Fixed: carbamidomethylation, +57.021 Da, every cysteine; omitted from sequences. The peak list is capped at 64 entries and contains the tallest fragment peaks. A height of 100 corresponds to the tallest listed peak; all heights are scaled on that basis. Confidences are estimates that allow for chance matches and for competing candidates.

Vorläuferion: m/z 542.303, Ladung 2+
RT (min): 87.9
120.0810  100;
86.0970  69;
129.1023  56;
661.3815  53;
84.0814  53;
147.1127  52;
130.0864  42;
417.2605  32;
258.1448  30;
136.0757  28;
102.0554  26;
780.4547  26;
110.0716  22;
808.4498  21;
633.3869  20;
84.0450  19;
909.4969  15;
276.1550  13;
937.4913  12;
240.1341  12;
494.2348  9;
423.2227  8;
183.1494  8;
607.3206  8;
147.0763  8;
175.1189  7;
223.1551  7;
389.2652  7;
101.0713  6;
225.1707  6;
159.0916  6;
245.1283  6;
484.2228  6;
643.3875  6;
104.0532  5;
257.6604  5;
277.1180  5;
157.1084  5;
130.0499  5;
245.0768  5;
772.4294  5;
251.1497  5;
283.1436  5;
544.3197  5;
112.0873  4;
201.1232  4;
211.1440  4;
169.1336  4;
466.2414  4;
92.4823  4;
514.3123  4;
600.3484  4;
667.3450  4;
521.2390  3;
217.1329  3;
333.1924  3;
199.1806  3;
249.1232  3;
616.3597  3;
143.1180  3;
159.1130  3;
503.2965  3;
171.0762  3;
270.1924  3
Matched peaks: 147.1127 y1 | 276.1550 y2 | 423.2227 y3 | 667.3450 y5 | 270.1924 b2 | 417.2605 b3 | 514.3123 b4 | 257.6604 b4(2+) | 661.3815 b5 | 808.4498 b6 | 937.4913 b7 | 129.1023 y1-18 | 130.0864 y1-17 | 258.1448 y2-18 | 389.2652 a3 | 633.3869 a5 | 780.4547 a6 | 909.4969 a7 | 217.1329 internal FP-28 | 245.1283 internal FP | 249.1232 internal FE-28 | 277.1180 internal FE | 521.2390 internal PFFE | 84.0450 immonium E-18 | 84.0814 immonium K-17 | 86.0970 immonium L/I | 102.0554 immonium E | 112.0873 immonium R-17 | 120.0810 immonium F
Assignment: RLFPFFEK
Confidence in the match: high, 99%
Alternatives: nothing close
Modifications: none | Chemical formula: C55H78N12O11 | Theoretical neutral mass: 1082.5913 Da | Bond coverage: 6 of 7 | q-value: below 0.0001 | Order not shown by the fragments: R1-L2

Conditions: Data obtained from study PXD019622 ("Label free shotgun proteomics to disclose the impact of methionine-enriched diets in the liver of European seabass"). Taxon: Dicentrarchus labrax. Digestion of the proteins employed trypsin. Data were collected on Q Exactive.